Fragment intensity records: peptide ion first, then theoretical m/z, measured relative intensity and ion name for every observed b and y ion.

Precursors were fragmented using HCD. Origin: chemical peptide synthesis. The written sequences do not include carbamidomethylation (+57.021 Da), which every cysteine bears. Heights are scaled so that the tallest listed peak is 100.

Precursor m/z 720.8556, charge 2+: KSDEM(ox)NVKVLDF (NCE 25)
1312.6089 ... 5 (y11), 1047.5139 ... 14 (b9), 948.4455 ... 19 (b8)
820.3505 ... 24 (b7), 638.3161 ... 100 (b11²⁺), 621.3607 ... 14 (y5)
580.8026 ... 57 (b10²⁺), 524.2606 ... 43 (b9²⁺), 394.1973 ... 10 (y3)
331.1612 ... 10 (b3), 281.1132 ... 19 (y2), 166.0863 ... 10 (y1)

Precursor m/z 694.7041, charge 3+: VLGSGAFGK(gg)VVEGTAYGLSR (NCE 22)
1052.5371 ... 11 (y10), 1030.5680 ... 11 (b10), 992.0184 ... 9 (y19²⁺)
953.4687 ... 36 (y9), 935.4763 ... 100 (y18²⁺), 931.4996 ... 6 (b9)
906.9656 ... 60 (y17²⁺), 863.4496 ... 30 (y16²⁺), 834.9388 ... 5 (y15²⁺)
824.4261 ... 31 (y8), 799.4203 ... 11 (y14²⁺), 767.4046 ... 10 (y7)
744.3963 ... 9 (b15²⁺), 725.8860 ... 7 (y13²⁺), 708.8777 ... 5 (b14²⁺)
689.3617 ... 54 (b8), 666.3569 ... 20 (y6), 632.3402 ... 8 (b7)
629.8431 ... 5 (b12²⁺), 595.3198 ... 32 (y5), 565.3218 ... 5 (b11²⁺)
526.7722 ... 6 (y10²⁺), 515.7877 ... 5 (b10²⁺), 485.2718 ... 6 (b6)
432.2565 ... 19 (y4), 357.2133 ... 6 (b4), 270.1812 ... 8 (b3)
262.1510 ... 4 (y2), 213.1598 ... 45 (b2), 175.1190 ... 4 (y1)

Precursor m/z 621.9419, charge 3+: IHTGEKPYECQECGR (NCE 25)
1198.4615 ... 9 (y9), 1101.4088 ... 1 (y8), 938.3455 ... 2 (y7)
875.8672 ... 2 (y14²⁺), 809.3029 ... 5 (y6), 807.3378 ... 100 (y13²⁺)
756.8139 ... 18 (y12²⁺), 728.3032 ... 1 (y11²⁺), 663.7819 ... 6 (y10²⁺)
649.2722 ... 3 (y5), 608.2768 ... 2 (b10²⁺), 599.7344 ... 7 (y9²⁺)
528.2615 ... 2 (b9²⁺), 521.2137 ... 4 (y4), 463.7402 ... 1 (b8²⁺)
405.1551 ... 2 (y6²⁺), 392.1711 ... 3 (y3), 352.1979 ... 8 (b3)
251.1503 ... 60 (b2)

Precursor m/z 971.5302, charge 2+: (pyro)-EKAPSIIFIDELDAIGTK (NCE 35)
1631.8890 ... 4 (y15), 1534.8363 ... 5 (y14), 1524.7944 ... 1 (b14)
1453.7573 ... 2 (b13), 1447.8043 ... 7 (y13), 1334.7202 ... 41 (y12)
1225.6464 ... 2 (b11), 1221.6361 ... 64 (y11), 1096.6038 ... 3 (b10)
1074.5677 ... 30 (y10), 981.5768 ... 3 (b9), 961.4836 ... 36 (y9)
868.4927 ... 7 (b8), 846.4567 ... 21 (y8), 816.4482 ... 3 (y15²⁺)
721.4243 ... 19 (b7), 717.4141 ... 14 (y7), 608.3402 ... 47 (b6)
604.3301 ... 29 (y6), 495.2562 ... 31 (b5), 489.3031 ... 64 (y5)
418.2660 ... 51 (y4), 408.2242 ... 9 (b4), 311.1714 ... 66 (b3)
305.1819 ... 100 (y3), 248.1605 ... 22 (y2), 240.1343 ... 36 (b2)
147.1128 ... 25 (y1)

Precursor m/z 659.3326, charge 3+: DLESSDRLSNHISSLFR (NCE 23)
1254.5709 ... 2 (b11), 1117.5120 ... 13 (b10), 1003.4691 ... 2 (b9)
916.4371 ... 1 (b8), 901.4394 ... 2 (b16²⁺), 874.4398 ... 54 (y15²⁺)
859.4785 ... 4 (y7), 827.9052 ... 2 (b15²⁺), 809.9185 ... 50 (y14²⁺)
766.4024 ... 13 (y13²⁺), 727.8472 ... 9 (b13²⁺), 722.4196 ... 33 (y6)
684.3311 ... 81 (b12²⁺), 665.3729 ... 22 (y11²⁺), 627.7891 ... 99 (b11²⁺)
609.3355 ... 100 (y5), 530.7803 ... 1 (y9²⁺), 522.3035 ... 7 (y4)
487.2643 ... 2 (y8²⁺), 445.1929 ... 1 (b4), 430.2429 ... 16 (y7²⁺)
358.1609 ... 9 (b3), 229.1183 ... 26 (b2), 175.1190 ... 4 (y1)

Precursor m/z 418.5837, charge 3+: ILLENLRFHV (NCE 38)
1027.5684 ... 23 (y8), 914.4843 ... 100 (y7), 785.4417 ... 83 (y6)
671.3987 ... 24 (y5), 558.3147 ... 23 (y4), 514.2878 ... 17 (y8²⁺)
457.7458 ... 9 (y7²⁺), 402.2136 ... 18 (y3), 393.2245 ... 6 (y6²⁺)
336.2030 ... 2 (y5²⁺), 255.1452 ... 50 (y2), 227.1754 ... 35 (b2)
118.0863 ... 7 (y1)

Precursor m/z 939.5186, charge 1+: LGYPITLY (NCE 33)
645.3607 ... 16 (b6), 606.3497 ... 100 (y5), 544.3130 ... 22 (b5)
431.2289 ... 82 (b4), 396.2129 ... 32 (y3), 334.1761 ... 47 (b3)
295.1652 ... 18 (y2), 182.0812 ... 14 (y1)

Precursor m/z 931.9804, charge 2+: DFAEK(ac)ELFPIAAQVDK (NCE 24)
1529.8210 ... 3 (y13), 1400.7784 ... 15 (y12), 1230.6729 ... 37 (y11)
1101.6302 ... 35 (y10), 1022.4829 ... 25 (b8), 988.5462 ... 63 (y9)
875.4146 ... 25 (b7), 841.4778 ... 100 (y8), 800.9327 ... 4 (y14²⁺)
765.4141 ... 4 (y13²⁺), 762.3304 ... 21 (b6), 700.8928 ... 7 (y12²⁺)
633.2878 ... 14 (b5), 631.3409 ... 13 (y6), 560.3038 ... 10 (y5)
489.2667 ... 7 (y4), 463.1823 ... 8 (b4), 361.2082 ... 5 (y3)
334.1397 ... 7 (b3), 263.1026 ... 8 (b2), 262.1397 ... 6 (y2)
147.1128 ... 2 (y1)

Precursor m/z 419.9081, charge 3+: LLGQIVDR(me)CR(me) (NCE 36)
974.5200 ... 2 (y7), 572.8164 ... 41 (y9²⁺), 519.2820 ... 3 (y3)
516.2744 ... 100 (y8²⁺), 487.7636 ... 5 (y7²⁺), 423.7343 ... 9 (y6²⁺)
367.1923 ... 5 (y5²⁺), 349.1653 ... 12 (y2), 317.6581 ... 2 (y4²⁺)
260.1447 ... 60 (y3²⁺), 227.1754 ... 7 (b2), 189.1346 ... 19 (y1)